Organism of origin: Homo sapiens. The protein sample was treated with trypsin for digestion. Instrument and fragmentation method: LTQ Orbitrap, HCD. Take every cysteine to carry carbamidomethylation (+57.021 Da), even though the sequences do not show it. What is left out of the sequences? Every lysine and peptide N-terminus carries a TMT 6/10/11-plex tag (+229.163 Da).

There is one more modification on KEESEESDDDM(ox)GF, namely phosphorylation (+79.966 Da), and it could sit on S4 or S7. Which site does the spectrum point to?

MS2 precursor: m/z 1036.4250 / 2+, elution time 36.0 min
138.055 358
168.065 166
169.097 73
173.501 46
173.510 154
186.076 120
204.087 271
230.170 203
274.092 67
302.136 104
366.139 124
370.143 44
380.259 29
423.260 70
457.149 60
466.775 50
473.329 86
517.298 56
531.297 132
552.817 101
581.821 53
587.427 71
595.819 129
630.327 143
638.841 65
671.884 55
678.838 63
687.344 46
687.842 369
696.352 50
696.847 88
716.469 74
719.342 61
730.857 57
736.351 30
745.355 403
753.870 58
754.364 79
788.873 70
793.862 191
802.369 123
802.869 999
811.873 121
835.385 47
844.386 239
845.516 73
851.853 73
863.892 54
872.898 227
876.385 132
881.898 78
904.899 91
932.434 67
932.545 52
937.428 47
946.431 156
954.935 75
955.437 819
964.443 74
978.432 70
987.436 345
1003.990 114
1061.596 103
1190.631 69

The modification sits at S7, so the peptide is KEESEES(ph)DDDM(ox)GF. The fragment evidence, b6++ at 595.819, b5 at 1061.596 and b6 at 1190.631, agrees with S7 but not with S4.

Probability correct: 99%
Fragment matches: 230.170 is intact tag, 370.143 is y3, 587.427 is b1, 595.819 is b6++, 630.327 is b7-H3PO4++, 687.842 is b8-H3PO4++, 716.469 is b2, 745.355 is b9-H3PO4++, 802.869 is b10-H3PO4++, 845.516 is b3, 851.853 is b10++, 876.385 is b11-H3PO4++, 904.899 is b12-H3PO4++, 932.545 is b4, 987.436 is p-H3PO4++, 1061.596 is b5, 1190.631 is b6